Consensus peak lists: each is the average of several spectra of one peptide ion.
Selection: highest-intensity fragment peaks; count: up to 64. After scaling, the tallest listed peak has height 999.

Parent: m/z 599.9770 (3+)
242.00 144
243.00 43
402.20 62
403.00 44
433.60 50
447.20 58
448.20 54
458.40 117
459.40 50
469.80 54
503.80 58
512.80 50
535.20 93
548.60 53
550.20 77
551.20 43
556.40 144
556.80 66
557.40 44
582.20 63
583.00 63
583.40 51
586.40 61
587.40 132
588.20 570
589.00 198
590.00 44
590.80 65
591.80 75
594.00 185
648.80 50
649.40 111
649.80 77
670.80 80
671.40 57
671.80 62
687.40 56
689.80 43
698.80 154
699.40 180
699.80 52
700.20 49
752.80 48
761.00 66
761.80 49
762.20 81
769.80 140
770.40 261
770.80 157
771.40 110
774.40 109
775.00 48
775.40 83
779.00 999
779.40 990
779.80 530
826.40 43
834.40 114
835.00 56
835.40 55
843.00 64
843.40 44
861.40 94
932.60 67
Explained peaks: y4 (458.40), y5 (586.40), y6 (687.40), y7 (774.40), y8 (861.40), y9 (932.60), y10++ (535.20), y12++ (649.40), y13++ (698.80), y14++ (779.00), y15++ (843.00), b2 (242.00), b3 (402.20), b9++ (512.80), b10++ (556.40), b12++ (670.80), b15++ (826.40), y14-H2O++ (769.80), precursor-H2O+++ (594.00)
Peptide matches: {"IQC[+57.0215]VVEHASSTQPITK": 0.99}
PTMs: carbamidomethylation on C3
Molecular formula: C76H128N22O26S
Theoretical neutral mass: 1796.9091 Da
Explained intensity: 35%
Bonds covered: 12 of 15
Residues whose order the peaks leave open: V5-E6, P13-T15

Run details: Sampled organism(s): Danio rerio. Peptide fragmentation: CID. Low-resolution MS/MS; allow 0.5 m/z on fragment masses.